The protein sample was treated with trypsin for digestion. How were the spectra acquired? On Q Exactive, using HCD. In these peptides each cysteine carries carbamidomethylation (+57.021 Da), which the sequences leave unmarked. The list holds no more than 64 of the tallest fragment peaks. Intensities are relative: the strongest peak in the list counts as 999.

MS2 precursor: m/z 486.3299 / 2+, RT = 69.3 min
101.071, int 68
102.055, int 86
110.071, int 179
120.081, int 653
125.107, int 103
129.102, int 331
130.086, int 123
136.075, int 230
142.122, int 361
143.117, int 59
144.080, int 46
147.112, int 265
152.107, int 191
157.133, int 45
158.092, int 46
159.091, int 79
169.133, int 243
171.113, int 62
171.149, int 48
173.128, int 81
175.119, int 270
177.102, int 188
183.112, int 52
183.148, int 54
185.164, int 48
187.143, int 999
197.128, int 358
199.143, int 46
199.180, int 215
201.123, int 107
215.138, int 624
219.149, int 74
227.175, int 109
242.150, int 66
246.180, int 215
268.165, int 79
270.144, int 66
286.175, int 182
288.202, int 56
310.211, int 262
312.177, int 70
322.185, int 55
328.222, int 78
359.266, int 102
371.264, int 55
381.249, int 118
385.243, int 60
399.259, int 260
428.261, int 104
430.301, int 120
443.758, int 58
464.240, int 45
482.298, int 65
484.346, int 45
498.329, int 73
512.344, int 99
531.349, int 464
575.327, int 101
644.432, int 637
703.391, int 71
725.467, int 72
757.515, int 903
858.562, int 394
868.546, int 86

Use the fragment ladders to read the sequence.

A precursor at m/z 486.3299 with charge 2+ means a neutral mass of 970.645 Da.

y ladder as read from the C-terminus, with water plus a proton (19.018) as the base:
y1 147.112: +128.094 = K
y2 246.180: +99.068 = V
y3 359.266: +113.086 = L/I
y4 430.301: +71.035 = A
y5 531.349: +101.048 = T
y6 644.432: +113.083 = L/I
y7 757.515: +113.083 = L/I
y8 858.562: +101.047 = T
Whole peptide (MH+) minus the last y ion: 113.09 = L/I

With a proton (1.007) as the starting point, the b ladder from the N-terminus reads:
b2 215.138: +214.131 = a gap that could be L/I + T
b3 328.222: +113.084 = L/I

For the matched peptide, LTLLTAIVK, the calculated mass is 970.643 Da. The ladders do not distinguish L from I.

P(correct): 0.99
Marked peaks:
m/z 129.102: y1-H2O
m/z 130.086: y1-NH3
m/z 147.112: y1
m/z 187.143: a2
m/z 197.128: b2-H2O
m/z 199.180: int. LL-CO
m/z 215.138: b2
m/z 227.175: int. LL
m/z 246.180: y2
m/z 268.165: int. LTA-H2O
m/z 286.175: int. LTA
m/z 310.211: b3-H2O
m/z 328.222: b3
m/z 359.266: y3
m/z 385.243: int. TAIV
m/z 399.259: int. LLTA
m/z 430.301: y4
m/z 531.349: y5
m/z 644.432: y6
m/z 757.515: y7
m/z 858.562: y8